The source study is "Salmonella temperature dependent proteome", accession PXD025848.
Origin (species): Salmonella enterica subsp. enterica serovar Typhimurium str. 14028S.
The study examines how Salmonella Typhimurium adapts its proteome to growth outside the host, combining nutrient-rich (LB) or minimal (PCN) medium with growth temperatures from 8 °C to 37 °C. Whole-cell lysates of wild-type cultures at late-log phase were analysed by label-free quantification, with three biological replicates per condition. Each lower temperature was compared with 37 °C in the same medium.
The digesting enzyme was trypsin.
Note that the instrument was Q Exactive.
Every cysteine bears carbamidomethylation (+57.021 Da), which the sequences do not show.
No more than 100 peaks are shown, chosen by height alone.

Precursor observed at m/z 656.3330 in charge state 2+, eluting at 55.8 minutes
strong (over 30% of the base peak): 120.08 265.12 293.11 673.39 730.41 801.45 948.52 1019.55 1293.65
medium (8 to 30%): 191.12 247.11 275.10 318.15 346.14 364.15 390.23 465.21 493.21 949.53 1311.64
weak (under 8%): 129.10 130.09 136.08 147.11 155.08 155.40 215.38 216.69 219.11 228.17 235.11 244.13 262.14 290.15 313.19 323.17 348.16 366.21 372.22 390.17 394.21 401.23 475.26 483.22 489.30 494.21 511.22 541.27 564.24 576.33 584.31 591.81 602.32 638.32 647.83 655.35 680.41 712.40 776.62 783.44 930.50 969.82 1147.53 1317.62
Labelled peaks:
| m/z | ion |
|---|---|
| 147.11 | y1 |
| 262.14 | y2 |
| 390.23 | y3 |
| 489.30 | y4 |
| 576.33 | y5 |
| 673.39 | y6 |
| 730.41 | y7 |
| 801.45 | y8 |
| 401.23 | y8++ |
| 948.52 | y9 |
| 1019.55 | y10 |
| 591.81 | y11++ |
| 293.11 | b2 |
| 364.15 | b3 |
| 511.22 | b4 |
| 129.10 | y1-H2O |
| 130.09 | y1-NH3 |
| 244.13 | y2-H2O |
| 372.22 | y3-H2O |
| 712.40 | y7-H2O |
| 783.44 | y8-H2O |
| 930.50 | y9-H2O |
| 275.10 | b2-H2O |
| 346.14 | b3-H2O |
| 493.21 | b4-H2O |
| 564.24 | b5-H2O |
| 265.12 | a2 |
| 483.22 | a4 |
| 155.08 | GP internal |
| 191.12 | AF-CO internal |
| 219.11 | AF internal |
| 228.17 | VK internal |
| 235.11 | YA internal |
| 290.15 | AFA internal |
| 120.08 | imm(F) |
| 136.08 | imm(Y) |
| 494.21 | b4-H2O isotope |
Proposed peptide: EYAFAGPSVKDK - 0.99
Chemical formula: C60H90N14O19 | Theoretical neutral mass: 1310.6507 Da | Intensity explained: 80% | Bond coverage: 11 of 11 | Order not shown by the fragments: none